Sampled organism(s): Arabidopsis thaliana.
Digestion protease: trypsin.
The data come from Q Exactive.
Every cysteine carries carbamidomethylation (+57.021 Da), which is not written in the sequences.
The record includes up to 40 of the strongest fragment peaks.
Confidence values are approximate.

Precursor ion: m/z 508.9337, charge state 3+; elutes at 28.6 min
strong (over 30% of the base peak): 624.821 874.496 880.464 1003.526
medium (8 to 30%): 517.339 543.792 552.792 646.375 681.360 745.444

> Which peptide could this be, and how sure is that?
YIGSTEEVEKLEK [near certain]

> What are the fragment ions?
646.375 (y_5+) | 745.444 (y_6+) | 1003.526 (y_8+) | 552.792 (y_9++) | 624.821 (y_11++) | 681.360 (y_12++) | 543.792 (y_9-H2O++)

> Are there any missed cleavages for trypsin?
Yes, 1: after K10.

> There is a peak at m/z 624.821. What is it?
m/z 624.821, ion y_11++, the last 11 residues (GSTEEVEKLEK), charge 2+.

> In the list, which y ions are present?
y5, y6, y8, y9, y11 and y12.